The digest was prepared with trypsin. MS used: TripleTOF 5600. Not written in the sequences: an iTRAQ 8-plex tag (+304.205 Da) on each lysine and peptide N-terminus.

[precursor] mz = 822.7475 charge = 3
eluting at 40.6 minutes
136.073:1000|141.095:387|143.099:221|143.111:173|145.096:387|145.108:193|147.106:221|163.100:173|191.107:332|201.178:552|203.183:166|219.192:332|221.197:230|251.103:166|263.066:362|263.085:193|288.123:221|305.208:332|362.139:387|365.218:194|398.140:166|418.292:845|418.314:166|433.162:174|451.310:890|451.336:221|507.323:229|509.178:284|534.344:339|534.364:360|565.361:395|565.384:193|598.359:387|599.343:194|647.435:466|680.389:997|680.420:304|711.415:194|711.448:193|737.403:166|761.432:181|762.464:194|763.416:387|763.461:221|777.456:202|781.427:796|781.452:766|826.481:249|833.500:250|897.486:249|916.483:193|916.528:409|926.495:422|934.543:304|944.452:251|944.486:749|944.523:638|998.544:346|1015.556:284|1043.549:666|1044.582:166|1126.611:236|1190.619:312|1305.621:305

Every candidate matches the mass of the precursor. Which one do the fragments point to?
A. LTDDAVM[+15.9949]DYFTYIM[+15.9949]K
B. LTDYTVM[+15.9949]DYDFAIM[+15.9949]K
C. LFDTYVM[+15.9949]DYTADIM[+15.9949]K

Answer: C
Matched b and y ions by option: 4 for A, 5 for B and 13 for C.

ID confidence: 99%
Identified fragments: 136.073 imm(Y) | 362.139 internal VM[+15.9949]D | 418.292 b1 | 451.310 y1 | 565.361 b2 | 598.359 y2 | 647.435 y3-CH4SO | 680.389 b3 | 711.448 y3 | 762.464 y4-CH4SO | 763.416 b4-H2O | 781.452 b4 | 826.481 y4 | 833.500 y5-CH4SO | 897.486 y5 | 926.495 b5-H2O | 934.543 y6-CH4SO | 944.486 b5 | 998.544 y6 | 1190.619 b7 | 1305.621 b8